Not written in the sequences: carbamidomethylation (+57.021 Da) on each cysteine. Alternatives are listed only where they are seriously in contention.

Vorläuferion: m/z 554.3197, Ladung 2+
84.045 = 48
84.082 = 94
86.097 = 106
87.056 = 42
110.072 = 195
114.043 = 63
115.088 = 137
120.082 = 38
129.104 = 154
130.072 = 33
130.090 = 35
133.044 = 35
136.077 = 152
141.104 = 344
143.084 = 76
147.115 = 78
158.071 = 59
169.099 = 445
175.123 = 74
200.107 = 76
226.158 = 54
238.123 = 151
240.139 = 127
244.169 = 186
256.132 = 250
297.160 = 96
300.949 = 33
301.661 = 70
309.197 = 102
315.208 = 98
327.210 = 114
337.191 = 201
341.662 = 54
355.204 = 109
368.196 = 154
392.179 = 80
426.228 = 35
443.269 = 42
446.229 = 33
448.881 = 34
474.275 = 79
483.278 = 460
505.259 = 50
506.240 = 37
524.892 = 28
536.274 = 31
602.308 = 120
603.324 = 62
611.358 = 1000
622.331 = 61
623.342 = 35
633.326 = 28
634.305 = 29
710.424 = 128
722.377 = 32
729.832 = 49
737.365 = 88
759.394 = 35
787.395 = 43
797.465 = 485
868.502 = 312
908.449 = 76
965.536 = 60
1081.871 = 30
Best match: AAPASVPAQAPK
Confidence in the match: 0.99
Modifications: none
Calculated monoisotopic mass: 1106.6084 Da
Error: +14.8 ppm
Backbone bonds with an ion: 9 of 11
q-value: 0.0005
Protein: Large ribosomal subunit protein eL29 (RPL29, P47914)
Position in protein: 138-149
Precursor neutral mass: 1106.625 Da
Peptide ends: one end was not made by the enzyme
Stretches of unproven order: P7-A8
Fragment annotation: 147.115 [y1] | 244.169 [y2] | 315.208 [y3] | 443.269 [y4] | 611.358 [y6] | 710.424 [y7] | 797.465 [y8] | 868.502 [y9] | 483.278 [y10++] | 143.084 [b2] | 240.139 [b3] | 129.104 [y1-H2O] | 130.090 [y1-NH3] | 226.158 [y2-H2O] | 474.275 [y10-H2O++] | 115.088 [a2] | 141.104 [internal AP-CO] | 169.099 [internal AP] | 200.107 [internal AQ] | 238.123 [internal PAS-H2O] | 256.132 [internal PAS] | 297.160 [internal PAQ] | 355.204 [internal PASV] | 368.196 [internal PAQA] | 84.045 [immonium Q-NH3] | 84.082 [immonium K-NH3]

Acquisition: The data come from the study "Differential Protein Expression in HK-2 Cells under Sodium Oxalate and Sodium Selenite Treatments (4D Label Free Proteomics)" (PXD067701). Species of origin: Homo sapiens. Sample details: strain: HK-2; material: cells; treatment: sodium oxalate. The protease here was trypsin. The spectra come from Q Exactive, and fragmentation was by HCD.